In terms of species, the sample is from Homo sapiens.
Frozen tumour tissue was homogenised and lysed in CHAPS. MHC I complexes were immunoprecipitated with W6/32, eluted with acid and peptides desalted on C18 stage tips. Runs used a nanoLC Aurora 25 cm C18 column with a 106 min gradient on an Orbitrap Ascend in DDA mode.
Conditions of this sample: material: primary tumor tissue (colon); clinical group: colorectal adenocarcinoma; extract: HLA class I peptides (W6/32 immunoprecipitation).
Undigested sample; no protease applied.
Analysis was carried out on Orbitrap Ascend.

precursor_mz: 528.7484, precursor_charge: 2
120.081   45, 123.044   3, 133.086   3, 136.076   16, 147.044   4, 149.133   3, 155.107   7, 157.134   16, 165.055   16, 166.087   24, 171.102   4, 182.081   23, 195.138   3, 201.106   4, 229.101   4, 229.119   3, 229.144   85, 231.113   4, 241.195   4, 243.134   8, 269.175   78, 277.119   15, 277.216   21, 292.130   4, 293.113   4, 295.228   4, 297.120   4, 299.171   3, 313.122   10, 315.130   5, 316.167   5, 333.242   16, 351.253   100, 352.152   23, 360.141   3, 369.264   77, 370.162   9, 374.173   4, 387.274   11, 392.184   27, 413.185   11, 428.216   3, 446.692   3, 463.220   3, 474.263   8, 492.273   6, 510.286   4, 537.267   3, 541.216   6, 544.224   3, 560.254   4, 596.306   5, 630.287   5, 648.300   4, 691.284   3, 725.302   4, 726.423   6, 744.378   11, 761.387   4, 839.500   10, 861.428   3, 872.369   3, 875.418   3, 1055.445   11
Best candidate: AIFPSPMMY (99%)
Mods: none | Matched intensity: 17% | Bonds covered: 5 of 8 | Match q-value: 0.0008
Labelled peaks: 120.081 Imm-F; 136.076 Imm-Y; 157.134 a2; 182.081 y1; 313.122 y2; 541.216 y4; 725.302 y6; 744.378 b7; 872.369 y7; 875.418 b8